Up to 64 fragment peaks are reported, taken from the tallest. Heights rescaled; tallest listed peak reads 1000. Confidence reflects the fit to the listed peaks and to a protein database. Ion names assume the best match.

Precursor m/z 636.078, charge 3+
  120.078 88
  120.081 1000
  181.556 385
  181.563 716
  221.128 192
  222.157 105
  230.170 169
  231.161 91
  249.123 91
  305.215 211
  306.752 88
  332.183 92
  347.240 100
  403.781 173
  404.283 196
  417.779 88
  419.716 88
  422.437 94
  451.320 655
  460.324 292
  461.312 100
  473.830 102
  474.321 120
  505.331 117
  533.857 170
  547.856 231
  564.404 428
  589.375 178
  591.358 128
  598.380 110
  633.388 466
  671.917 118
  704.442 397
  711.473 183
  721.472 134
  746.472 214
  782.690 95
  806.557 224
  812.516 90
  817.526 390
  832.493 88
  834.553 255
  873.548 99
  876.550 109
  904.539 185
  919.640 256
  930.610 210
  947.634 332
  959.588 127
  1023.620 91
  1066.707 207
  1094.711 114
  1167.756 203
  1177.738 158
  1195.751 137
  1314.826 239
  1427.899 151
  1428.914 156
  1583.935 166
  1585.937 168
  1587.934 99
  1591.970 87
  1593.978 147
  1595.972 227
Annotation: {"y1 +K[TMTpro]": 451.320, "y2 +L": 564.404, "y3 +F": 711.473, "y4 +T": 812.516, "y5 +F": 959.588, "b1 +[TMTpro]-R": 461.312, "b1++": 231.161, "b3 +FL": 721.472, "b4 +L": 834.553, "b4++": 417.779, "b5 +L": 947.634, "b5++": 474.321, "b6 +F": 1094.711, "b6++": 547.856, "b7 +T": 1195.751, "b7++": 598.380, "b8++ +F": 671.917, "y7-H2O": 1167.756, "y9-H2O": 1427.899, "b2-NH3": 591.358, "b3-NH3": 704.442, "b4-NH3": 817.526, "b5-NH3": 930.610, "b7-H2O": 1177.738, "b7-H2O++": 589.375, "a4": 806.557, "a5": 919.640, "a6": 1066.707, "int. FT-CO": 221.128, "int. FT": 249.123, "imm. F": 120.081, "whole tag": 305.215, "y9-H2O iso1": 1428.914}
Rank 1: [TMTpro]-RFLLLFTFLK[TMTpro]
Conf.: very strong
PTMs: a TMTpro tag on the N-terminus and a TMTpro tag on K10
Calculated monoisotopic mass: 1905.2101 Da
Bonds covered: 8 of 9
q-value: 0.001
Order not fixed by the main ion series: F2-L3

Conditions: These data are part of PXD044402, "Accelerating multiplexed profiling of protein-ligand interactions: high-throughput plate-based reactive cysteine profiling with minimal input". The biological source of the sample is Homo sapiens. Sample conditions: strain: HEK293T; material: cell lysate; extract: DBIA-labelled cysteine peptides, streptavidin enrichment. The protease used was trypsin. MS instrument: Orbitrap Eclipse | fragmentation: HCD.